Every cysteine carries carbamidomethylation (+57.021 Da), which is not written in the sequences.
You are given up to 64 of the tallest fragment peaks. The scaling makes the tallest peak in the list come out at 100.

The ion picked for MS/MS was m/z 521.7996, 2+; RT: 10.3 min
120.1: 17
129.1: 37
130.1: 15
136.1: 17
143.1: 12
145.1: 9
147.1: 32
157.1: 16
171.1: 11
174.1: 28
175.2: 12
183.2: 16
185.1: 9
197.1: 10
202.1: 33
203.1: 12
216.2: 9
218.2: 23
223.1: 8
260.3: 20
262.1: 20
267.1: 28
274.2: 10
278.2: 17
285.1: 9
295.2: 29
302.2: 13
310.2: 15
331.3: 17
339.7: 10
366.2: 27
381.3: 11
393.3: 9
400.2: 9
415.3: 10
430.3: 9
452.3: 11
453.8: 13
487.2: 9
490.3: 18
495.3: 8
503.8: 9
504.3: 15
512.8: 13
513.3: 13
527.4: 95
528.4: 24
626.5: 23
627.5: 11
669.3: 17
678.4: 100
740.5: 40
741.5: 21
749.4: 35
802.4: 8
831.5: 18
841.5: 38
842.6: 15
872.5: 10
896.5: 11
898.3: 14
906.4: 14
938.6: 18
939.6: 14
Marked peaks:
mz,ion
129.1,y1-H2O
147.1,y1
174.1,a2
185.1,b2-NH3
202.1,b2
218.2,y2
285.1,b3-H2O
331.3,y3
400.2,b4-NH3
430.3,y4
512.8,precursor-H2O++
527.4,y5
528.4,y5 iso1
626.5,y6
627.5,y6 iso1
740.5,y7
741.5,y7 iso1
841.5,y8
842.6,y8 iso1
896.5,b9
Match: NSTNVPVIAK
Conf.: 0.99
Chemical formula: C45H79N13O15 | Mass error: +2.7 ppm | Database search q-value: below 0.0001 | Species: Nitrosopumilus maritimus | Neutral mass: 1041.585 Da | Residues the ladder does not order: N1-S2

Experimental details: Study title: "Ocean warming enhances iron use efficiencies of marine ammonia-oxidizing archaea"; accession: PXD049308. The sample was prepared from Nitrosopumilus maritimus SCM1. Recorded for this sample: strain: SCM1; material: whole cells; medium: trace metal clean medium with 1 mM ammonia. Proteins were proteolysed with trypsin. Measurements were performed with Orbitrap Fusion as the instrument. Fragment tolerance: 0.5 m/z.